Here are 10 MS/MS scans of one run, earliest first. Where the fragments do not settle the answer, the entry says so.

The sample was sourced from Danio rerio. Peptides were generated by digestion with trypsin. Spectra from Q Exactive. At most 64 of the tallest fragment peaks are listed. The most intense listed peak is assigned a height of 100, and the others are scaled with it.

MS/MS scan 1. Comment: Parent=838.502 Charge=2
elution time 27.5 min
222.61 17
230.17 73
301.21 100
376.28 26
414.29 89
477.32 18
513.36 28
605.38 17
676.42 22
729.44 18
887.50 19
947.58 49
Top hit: [TMT6plex]-ALVTN[Deamidated]GTLAQTK[TMT6plex], fairly high
PTMs: a TMT 6/10/11-plex tag on the N-terminus, deamidation on N5 and a TMT 6/10/11-plex tag on K12
Intensity explained: 96%
Backbone bonds with an ion: 9 of 11
Precursor neutral mass: 1674.989 Da
Stretches of unproven order: T4-N5, G6-T7
Explained peaks:
- 230.17: tag ion
- 301.21: b1
- 376.28: y1
- 414.29: b2
- 477.32: y2
- 513.36: b3
- 605.38: y3
- 676.42: y4
- 729.44: b5
- 887.50: b7
- 947.58: y7

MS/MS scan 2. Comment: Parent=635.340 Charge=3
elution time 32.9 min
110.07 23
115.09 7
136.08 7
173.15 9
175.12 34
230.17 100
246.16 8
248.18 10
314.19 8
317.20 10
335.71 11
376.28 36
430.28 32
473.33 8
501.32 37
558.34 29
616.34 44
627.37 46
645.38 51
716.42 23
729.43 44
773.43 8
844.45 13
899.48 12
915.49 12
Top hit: [TMT6plex]-SLAGSAGGSAADIGELAAR at M+1, high
PTMs: a TMT 6/10/11-plex tag on the N-terminus
Intensity explained: 82%
Backbone bonds with an ion: 13 of 18
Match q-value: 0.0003
Precursor neutral mass: 1902.998 Da (M+1 peak)
Stretches of unproven order: G8-A10, G14-A17
Explained peaks:
- 175.12: y1
- 230.17: tag ion
- 246.16: y2
- 317.20: b1
- 430.28: b2
- 473.33: a3
- 501.32: b3
- 558.34: b4
- 616.34: y6
- 627.37: b5-H2O
- 645.38: b5
- 716.42: b6
- 729.43: y7
- 773.43: b7
- 844.45: y8
- 899.48: b9-H2O
- 915.49: y9

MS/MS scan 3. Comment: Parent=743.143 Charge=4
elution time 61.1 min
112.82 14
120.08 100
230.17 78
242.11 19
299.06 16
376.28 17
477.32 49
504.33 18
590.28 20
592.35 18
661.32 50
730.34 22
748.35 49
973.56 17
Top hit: [TMT6plex]-EAC[Carbamidomethyl]ASFEPGSIQYRPVGIALDTK[TMT6plex] at M+2, fairly high
PTMs: a TMT 6/10/11-plex tag on the N-terminus, carbamidomethylation on C3 and a TMT 6/10/11-plex tag on K23
Intensity explained: 87%
Backbone bonds with an ion: 6 of 22
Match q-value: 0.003
Precursor neutral mass: 2968.543 Da (M+2 peak)
Stretches of unproven order: E1-C3, F6-L20
Explained peaks:
- 120.08: imm(F)
- 230.17: tag ion
- 242.11: int PGS
- 376.28: y1
- 477.32: y2
- 590.28: b3
- 592.35: y3
- 661.32: b4
- 730.34: b5-H2O
- 748.35: b5

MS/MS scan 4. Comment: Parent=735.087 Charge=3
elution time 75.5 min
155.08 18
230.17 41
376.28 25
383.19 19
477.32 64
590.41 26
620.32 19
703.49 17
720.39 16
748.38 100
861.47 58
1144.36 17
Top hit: [TMT6plex]-DFQQLPGVEQQLLTK[TMT6plex] at M+1, high
PTMs: a TMT 6/10/11-plex tag on the N-terminus and a TMT 6/10/11-plex tag on K15
Intensity explained: 96%
Backbone bonds with an ion: 7 of 14
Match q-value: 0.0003
Precursor neutral mass: 2202.239 Da (M+1 peak)
Stretches of unproven order: D1-Q3, P6-Q11
Explained peaks:
- 155.08: int PG
- 230.17: tag ion
- 376.28: y1
- 383.19: int PGVE
- 477.32: y2
- 590.41: y3
- 620.32: b3
- 703.49: y4
- 720.39: a4
- 748.38: b4
- 861.47: b5

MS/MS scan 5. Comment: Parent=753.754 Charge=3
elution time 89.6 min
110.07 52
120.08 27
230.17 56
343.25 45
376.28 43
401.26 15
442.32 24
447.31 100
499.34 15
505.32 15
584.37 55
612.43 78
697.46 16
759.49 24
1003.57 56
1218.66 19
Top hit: [TMT6plex]-LVGLFEDTNLC[Carbamidomethyl]AIHAK[TMT6plex], high
PTMs: a TMT 6/10/11-plex tag on the N-terminus, carbamidomethylation on C11 and a TMT 6/10/11-plex tag on K16
Intensity explained: 92%
Backbone bonds with an ion: 10 of 15
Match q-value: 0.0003
Precursor neutral mass: 2258.240 Da
Stretches of unproven order: F5-D7, T8-N9, L10-A12
Explained peaks:
- 110.07: imm(H)
- 120.08: imm(F)
- 230.17: tag ion
- 343.25: b1
- 376.28: y1
- 442.32: b2
- 447.31: y2
- 499.34: b3
- 584.37: y3
- 612.43: b4
- 697.46: y4
- 1003.57: b7
- 1218.66: b9

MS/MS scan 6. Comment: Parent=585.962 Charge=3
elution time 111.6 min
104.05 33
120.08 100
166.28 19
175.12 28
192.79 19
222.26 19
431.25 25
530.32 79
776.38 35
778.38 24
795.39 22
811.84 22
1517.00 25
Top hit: [TMT6plex]-SNVMDALGFVMGER at M+1, fairly high
PTMs: a TMT 6/10/11-plex tag on the N-terminus
Intensity explained: 72%
Backbone bonds with an ion: 5 of 13
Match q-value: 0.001
Precursor neutral mass: 1754.864 Da (M+1 peak)
Stretches of unproven order: S1-N2, M4-D5, A6-L7, G8-E13
Explained peaks:
- 104.05: imm(M)
- 120.08: imm(F)
- 175.12: y1
- 431.25: b2
- 530.32: b3
- 776.38: b5
- 795.39: y7

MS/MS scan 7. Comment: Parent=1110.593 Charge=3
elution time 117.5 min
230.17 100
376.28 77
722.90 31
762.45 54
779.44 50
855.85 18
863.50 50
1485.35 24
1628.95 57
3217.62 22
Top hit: [TMT6plex]-LGPSGRPPPGPAMLVPEFC[Carbamidomethyl]YLTGLTDK[TMT6plex] at M+1, low
Precursor neutral mass: 3328.757 Da (M+1 peak)
Explained peaks:
- 230.17: tag ion
- 376.28: y1
- 722.90: b13²⁺
- 762.45: y5
- 779.44: b14²⁺
- 863.50: y6

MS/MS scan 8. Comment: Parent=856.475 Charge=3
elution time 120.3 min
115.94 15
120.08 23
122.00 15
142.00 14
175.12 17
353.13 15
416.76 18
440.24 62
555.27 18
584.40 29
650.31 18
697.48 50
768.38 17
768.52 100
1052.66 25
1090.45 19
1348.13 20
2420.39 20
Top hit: [TMT6plex]-LGLALAIGGGVVNSALYNVDAGHR at M+1, medium or [TMT6plex]-LGLALAIGGGVVN[Deamidated]SALYNVDAGHR, very low
Precursor neutral mass: 2566.403 Da (M+1 peak)
Explained peaks (best match):
- 175.12: y1
- 440.24: y4
- 555.27: y5
- 584.40: b4
- 650.31: y12-NH3²⁺
- 697.48: b5
- 768.38: y7
- 768.52: b6
- 1052.66: b10

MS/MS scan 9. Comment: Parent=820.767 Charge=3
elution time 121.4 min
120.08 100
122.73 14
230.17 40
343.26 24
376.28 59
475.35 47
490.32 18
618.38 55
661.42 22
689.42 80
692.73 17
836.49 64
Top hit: [TMT6plex]-LFQAFLEEFQNSDGEVK[TMT6plex] at M+1, high
PTMs: a TMT 6/10/11-plex tag on the N-terminus and a TMT 6/10/11-plex tag on K17
Intensity explained: 90%
Backbone bonds with an ion: 7 of 16
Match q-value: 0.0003
Precursor neutral mass: 2459.279 Da (M+1 peak)
Stretches of unproven order: L6-E15
Explained peaks:
- 120.08: imm(F)
- 230.17: tag ion
- 343.26: b1
- 376.28: y1
- 475.35: y2
- 490.32: b2
- 618.38: b3
- 689.42: b4
- 836.49: b5

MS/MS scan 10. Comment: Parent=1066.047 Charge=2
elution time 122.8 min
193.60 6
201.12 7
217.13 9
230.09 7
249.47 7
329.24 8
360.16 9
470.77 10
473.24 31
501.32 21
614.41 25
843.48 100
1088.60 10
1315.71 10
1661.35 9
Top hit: [TMT6plex]-VTAINDPFIDLQYMVY, fairly high
PTMs: a TMT 6/10/11-plex tag on the N-terminus
Intensity explained: 76%
Backbone bonds with an ion: 5 of 15
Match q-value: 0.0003
Precursor neutral mass: 2130.079 Da
Stretches of unproven order: T2-A3, N5-D6, P7-D10, L11-Y16
Explained peaks:
- 329.24: b1
- 360.16: int DPF
- 473.24: int DPFI
- 501.32: b3
- 614.41: b4
- 843.48: b6
- 1315.71: b10